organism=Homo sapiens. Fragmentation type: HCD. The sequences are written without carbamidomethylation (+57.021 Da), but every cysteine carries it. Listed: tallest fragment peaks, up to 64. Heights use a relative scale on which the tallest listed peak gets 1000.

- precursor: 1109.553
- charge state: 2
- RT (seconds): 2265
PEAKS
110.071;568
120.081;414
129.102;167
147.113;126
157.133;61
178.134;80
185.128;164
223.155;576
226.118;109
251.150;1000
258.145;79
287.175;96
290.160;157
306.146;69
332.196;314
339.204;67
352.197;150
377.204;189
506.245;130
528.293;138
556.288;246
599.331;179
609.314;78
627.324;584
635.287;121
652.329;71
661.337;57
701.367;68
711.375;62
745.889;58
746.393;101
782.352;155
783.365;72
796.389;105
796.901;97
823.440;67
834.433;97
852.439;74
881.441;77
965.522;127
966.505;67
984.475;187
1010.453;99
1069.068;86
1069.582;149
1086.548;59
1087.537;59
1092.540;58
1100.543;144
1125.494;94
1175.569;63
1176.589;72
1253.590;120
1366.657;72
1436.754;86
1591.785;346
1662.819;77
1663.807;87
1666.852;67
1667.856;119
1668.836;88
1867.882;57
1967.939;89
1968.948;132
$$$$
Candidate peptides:
#1 HLTGFAPQIKDEVFEETEK, probability 0.99
Modified residues: none; Elemental formula: C100H152N24O33; Monoisotopic mass: 2217.0954 Da; Bonds covered: 12 of 18; Residues the ladder does not order: H1-L2, G4-F5, P7-Q8, D11-V13, T17-E18
What each peak is: 147.11 (y1+) | 377.20 (y3+) | 506.25 (y4+) | 635.29 (y5+) | 782.35 (y6+) | 1125.49 (y9+) | 1253.59 (y10+) | 1366.66 (y11+) | 1591.79 (y13+) | 796.39 (y13++) | 1662.82 (y14+) | 1967.94 (y17+) | 984.48 (y17++) | 251.15 (b2+) | 352.20 (b3+) | 556.29 (b5+) | 627.32 (b6+) | 852.44 (b8+) | 965.52 (b9+) | 1436.75 (b13+) | 129.10 (y1-H2O+) | 258.15 (y2-H2O+) | 609.31 (b6-H2O+) | 834.43 (b8-H2O+) | 223.16 (a2+) | 528.29 (a5+) | 599.33 (a6+) | 1100.54 (prec-H2O++) | 226.12 (int. PQ) | 306.15 (int. TGF) | 339.20 (int. PQI) | 110.07 (imm H) | 120.08 (imm F) | 1968.95 (y17+ isotope)